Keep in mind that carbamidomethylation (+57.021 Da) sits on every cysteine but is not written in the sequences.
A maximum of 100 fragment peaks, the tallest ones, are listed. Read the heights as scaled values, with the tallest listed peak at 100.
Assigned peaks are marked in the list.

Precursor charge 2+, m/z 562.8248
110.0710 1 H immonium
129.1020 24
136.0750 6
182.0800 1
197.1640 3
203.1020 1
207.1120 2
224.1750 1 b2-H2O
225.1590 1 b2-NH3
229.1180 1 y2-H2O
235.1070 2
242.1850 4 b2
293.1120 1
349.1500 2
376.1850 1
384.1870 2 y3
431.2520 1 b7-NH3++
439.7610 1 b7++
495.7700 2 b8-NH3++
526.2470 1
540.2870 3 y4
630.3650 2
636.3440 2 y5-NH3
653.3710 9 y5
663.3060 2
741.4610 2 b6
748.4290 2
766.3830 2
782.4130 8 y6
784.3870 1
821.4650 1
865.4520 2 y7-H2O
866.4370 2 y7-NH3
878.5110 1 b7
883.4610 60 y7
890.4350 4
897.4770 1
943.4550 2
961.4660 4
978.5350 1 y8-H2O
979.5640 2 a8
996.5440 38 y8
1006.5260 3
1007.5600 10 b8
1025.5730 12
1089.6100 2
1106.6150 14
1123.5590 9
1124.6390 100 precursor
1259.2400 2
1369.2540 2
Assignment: KLTEIRHEV
Estimated confidence: 0.99
Other candidates: none found
Modified residues: none; Molecular formula: C49H85N15O15; Theoretical neutral mass: 1123.6350 Da; Precursor error: +0.1 ppm; Share of listed intensity explained: 70%; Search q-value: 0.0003; Source protein: Zinc finger MYM-type protein 2 (ZMYM2, Q9UBW7); Protein positions: 430-438; Observed mass: 1123.635 Da

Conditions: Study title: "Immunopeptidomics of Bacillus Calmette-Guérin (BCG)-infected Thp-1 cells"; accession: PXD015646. Recorded for this sample: organism: Homo sapiens infected with Mycobacterium bovis BCG; strain: THP-1; material: macrophage-like cells (PMA-differentiated); treatment: infection with BCG-GFP; extract: HLA class I-bound peptides (W6/32 immunoprecipitation); fraction: pooled odd HPLC fractions. Proteolytic digestion was not part of the sample preparation. Acquisition was done on Orbitrap Fusion Lumos.